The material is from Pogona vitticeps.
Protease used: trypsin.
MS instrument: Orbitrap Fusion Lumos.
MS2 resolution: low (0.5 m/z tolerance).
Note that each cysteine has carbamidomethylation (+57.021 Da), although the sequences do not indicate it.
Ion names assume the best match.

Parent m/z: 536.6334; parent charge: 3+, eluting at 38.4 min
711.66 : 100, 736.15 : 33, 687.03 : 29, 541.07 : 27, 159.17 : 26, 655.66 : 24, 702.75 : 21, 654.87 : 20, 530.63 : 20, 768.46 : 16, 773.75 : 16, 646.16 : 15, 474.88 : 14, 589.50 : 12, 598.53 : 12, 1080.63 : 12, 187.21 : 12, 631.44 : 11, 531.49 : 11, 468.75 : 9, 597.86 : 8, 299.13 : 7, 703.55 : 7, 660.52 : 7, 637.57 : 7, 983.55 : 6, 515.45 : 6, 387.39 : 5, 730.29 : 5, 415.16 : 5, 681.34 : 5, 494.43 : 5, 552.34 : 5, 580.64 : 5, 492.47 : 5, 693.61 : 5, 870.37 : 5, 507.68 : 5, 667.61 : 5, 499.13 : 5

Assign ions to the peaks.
{"631.44": "y5", "768.46": "y6 +H", "983.55": "y8 +SK", "492.47": "y8²⁺", "1080.63": "y9 +P", "541.07": "y9²⁺", "597.86": "y10²⁺ +N", "654.87": "y11²⁺ +N", "711.66": "y12²⁺ +L", "474.88": "y12³⁺", "507.68": "y13³⁺ +V", "187.21": "b2 +SV", "159.17": "a2"}

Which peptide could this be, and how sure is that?
SVLNNPSKHTIIER
How sure: firm, 99%